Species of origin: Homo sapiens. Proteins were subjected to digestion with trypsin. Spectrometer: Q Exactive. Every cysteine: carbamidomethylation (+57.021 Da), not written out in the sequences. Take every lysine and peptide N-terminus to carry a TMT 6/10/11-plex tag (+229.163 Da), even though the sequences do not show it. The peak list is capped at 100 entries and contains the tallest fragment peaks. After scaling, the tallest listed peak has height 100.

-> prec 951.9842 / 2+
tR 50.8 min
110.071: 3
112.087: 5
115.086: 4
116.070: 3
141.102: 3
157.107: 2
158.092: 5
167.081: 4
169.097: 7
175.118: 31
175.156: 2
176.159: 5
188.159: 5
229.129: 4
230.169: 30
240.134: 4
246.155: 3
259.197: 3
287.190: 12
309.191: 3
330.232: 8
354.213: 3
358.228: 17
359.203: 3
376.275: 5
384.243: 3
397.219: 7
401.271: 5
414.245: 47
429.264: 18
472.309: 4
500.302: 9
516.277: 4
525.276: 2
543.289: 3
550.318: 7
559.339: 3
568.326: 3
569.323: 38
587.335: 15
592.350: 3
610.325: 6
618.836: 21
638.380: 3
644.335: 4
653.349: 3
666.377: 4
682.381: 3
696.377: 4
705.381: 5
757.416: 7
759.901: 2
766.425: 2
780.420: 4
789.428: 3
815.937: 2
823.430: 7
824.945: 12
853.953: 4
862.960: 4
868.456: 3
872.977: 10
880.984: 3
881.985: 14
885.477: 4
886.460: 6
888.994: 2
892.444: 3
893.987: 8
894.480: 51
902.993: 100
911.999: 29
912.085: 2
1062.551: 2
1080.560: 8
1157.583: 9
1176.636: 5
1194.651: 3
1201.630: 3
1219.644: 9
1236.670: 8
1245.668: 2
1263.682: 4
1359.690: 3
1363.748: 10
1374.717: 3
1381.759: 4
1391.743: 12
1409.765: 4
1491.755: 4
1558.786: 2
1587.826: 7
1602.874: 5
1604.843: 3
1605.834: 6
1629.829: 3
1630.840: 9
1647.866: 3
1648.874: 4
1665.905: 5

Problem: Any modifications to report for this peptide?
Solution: Yes, as follows: phosphorylation on S5.

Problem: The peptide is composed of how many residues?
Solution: It contains 16 residues.

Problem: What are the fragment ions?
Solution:
- y1 +R, 175.118
- y2 +A, 246.155
- y4 +PA, 414.245
- y5 +E, 543.289
- y6 +T, 644.335
- y7 +L, 757.416
- y8 +E, 886.460
- y11 +PPR, 1236.670
- y11++, 618.836
- b1 +G, 287.190
- b2 +A, 358.228
- b3 +A, 429.264
- b4 +A, 500.302
- y1-H2O, 157.107
- y1-NH3, 158.092
- y2-NH3, 229.129
- y4-NH3, 397.219
- y5-H2O, 525.276
- y8-H2O, 868.456
- y11-NH3, 1219.644
- y11-NH3++, 610.325
- y12-H3PO4++, 653.349
- y15-H3PO4++, 759.901
- b5-H3PO4, 569.323
- b6-H3PO4, 666.377
- b12-H3PO4, 1391.743
- b12-H3PO4++, 696.377
- b14-H3PO4++, 780.420
- b15-H3PO4++, 815.937
- a1, 259.197
- a2, 330.232
- a3, 401.271
- a4, 472.309
- prec-H3PO4++, 902.993
- int(PA-CO), 141.102
- int(PA), 169.097
- int(PAA), 240.134
- imm R-NH3, 112.087
- tag ion, 230.169

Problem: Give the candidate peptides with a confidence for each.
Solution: GAAAS[+79.9663]PPRELTEPAAR [confident, 99%]